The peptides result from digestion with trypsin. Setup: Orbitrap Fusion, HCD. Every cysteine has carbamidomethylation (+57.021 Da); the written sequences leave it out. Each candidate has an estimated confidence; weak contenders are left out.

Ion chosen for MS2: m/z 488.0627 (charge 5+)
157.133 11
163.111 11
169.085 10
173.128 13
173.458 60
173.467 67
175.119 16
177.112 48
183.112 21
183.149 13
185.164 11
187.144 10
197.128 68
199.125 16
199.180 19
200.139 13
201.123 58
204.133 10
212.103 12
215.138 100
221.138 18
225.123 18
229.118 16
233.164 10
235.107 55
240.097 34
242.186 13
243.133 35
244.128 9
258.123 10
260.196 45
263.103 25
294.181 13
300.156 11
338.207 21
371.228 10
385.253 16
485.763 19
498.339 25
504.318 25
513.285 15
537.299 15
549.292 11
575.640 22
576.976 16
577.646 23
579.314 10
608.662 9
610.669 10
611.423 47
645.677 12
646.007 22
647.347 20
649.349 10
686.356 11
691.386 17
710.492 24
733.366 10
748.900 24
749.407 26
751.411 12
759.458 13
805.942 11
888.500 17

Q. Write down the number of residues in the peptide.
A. Peptide length = 20 residues.

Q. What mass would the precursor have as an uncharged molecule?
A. In daltons, 2435.277, from (m/z − 1.00728) × 5.

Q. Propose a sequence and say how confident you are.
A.
1. ELLEQVDIDKEVHELKEELK (prob. 0.99)

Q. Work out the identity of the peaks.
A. 260.196 = y2 +LK, 759.458 = y6, 888.500 = y7 +E, 513.285 = y8 2+ +H, 691.386 = y11 2+ +KEV, 748.900 = y12 2+ +D, 537.299 = y13 3+ +I, 575.640 = y14 3+ +D, 608.662 = y15 3+ +V, 243.133 = b2 +EL, 242.186 = y2-H2O, 371.228 = y3-H2O, 225.123 = b2-H2O, 338.207 = b3-H2O, 215.138 = a2, 749.407 = y12 2+ 13C